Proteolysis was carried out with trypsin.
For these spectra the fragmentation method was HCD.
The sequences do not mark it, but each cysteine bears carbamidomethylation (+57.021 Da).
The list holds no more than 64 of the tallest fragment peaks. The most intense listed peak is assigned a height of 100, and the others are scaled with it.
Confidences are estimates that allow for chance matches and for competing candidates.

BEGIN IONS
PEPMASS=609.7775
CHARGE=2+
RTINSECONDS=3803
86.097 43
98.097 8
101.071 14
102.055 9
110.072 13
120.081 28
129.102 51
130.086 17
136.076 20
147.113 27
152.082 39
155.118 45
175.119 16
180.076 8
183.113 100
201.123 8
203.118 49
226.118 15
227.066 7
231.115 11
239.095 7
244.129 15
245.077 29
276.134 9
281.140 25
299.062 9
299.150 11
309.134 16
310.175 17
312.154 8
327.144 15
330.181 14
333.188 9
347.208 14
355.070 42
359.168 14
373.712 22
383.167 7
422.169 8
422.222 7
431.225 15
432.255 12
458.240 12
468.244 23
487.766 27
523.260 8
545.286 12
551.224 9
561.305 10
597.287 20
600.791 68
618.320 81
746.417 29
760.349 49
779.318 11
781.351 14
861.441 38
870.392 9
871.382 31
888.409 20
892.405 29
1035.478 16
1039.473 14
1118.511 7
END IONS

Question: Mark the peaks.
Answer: 86.097: imm. L/I; 102.055: imm. E; 110.072: imm. H; 120.081: imm. F; 129.102: y1-H2O; 130.086: y1-NH3; 147.113: y1; 152.082: a1; 180.076: b1; 244.129: y2-H2O; 299.150: a2; 309.134: b2-H2O; 327.144: b2; 422.169: y3; 422.222: b3-H2O; 779.318: y6; 892.405: y7; 1039.473: y8

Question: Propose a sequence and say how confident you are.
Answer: (+42.01)-HFILDECDK - 85%; or something unlisted - 15%